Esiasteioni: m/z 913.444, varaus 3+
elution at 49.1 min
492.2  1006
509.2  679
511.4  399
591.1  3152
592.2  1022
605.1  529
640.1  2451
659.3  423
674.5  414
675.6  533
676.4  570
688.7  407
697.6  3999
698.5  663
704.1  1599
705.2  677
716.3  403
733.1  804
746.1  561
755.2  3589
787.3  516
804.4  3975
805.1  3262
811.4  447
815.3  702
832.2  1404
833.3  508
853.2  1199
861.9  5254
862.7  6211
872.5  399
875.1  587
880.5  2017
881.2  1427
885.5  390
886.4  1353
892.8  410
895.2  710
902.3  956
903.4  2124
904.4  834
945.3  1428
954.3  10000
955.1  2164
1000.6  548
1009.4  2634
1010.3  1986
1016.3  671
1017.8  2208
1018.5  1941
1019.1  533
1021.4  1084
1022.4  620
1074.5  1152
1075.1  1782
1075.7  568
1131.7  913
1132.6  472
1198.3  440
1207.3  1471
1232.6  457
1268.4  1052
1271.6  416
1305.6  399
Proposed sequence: VPEC(triox)NLQALDVDDRTPLHWAAAAGK (0.85)
PTMs: trioxidation on C4
Elemental formula: C117H184N34O40S
Monoisotopic mass: 2737.3130 Da
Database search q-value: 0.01
Residues whose order the peaks leave open: R14-T15, P16-L17, H18-A22, G24-K25
Fragment matches: 954.3 y18++ | 861.9 y16++ | 697.6 y13++ | 804.4 y15++ | 755.2 y14++ | 591.1 b5 | 640.1 y12++ | 1017.8 y19++ | 903.4 b8 | 880.5 y24+++ | 704.1 b6 | 1207.3 y22++ | 832.2 b7 | 886.4 b8-NH3 | 1074.5 y20++ | 1021.4 y10 | 1268.4 b23++ | 592.2 b5 13C | 1131.7 y21++ | 904.4 b8 13C | 815.3 b7-NH3 | 705.2 b6 13C | 1016.3 b9 | 1022.4 y10 13C | 833.3 b7 13C | 1232.6 b22++ | 811.4 y8 | 1271.6 y23++

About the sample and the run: Sampled organism(s): Homo sapiens. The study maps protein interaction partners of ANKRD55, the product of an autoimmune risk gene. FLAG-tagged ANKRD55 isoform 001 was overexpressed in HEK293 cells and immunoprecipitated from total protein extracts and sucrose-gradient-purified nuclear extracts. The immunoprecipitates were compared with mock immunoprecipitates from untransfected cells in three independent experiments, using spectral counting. Sample details: strain: HEK293; material: cells; genotype: overexpression of FLAG-ANKRD55 isoform 001; extract: total protein extract, FLAG immunoprecipitate; method: nanoLC-MS/MS, LTQ Orbitrap XL, DDA CID. The peptides result from digestion with trypsin. Fragmentation used: CID. The fragment scans are low resolution (about ±0.5 m/z).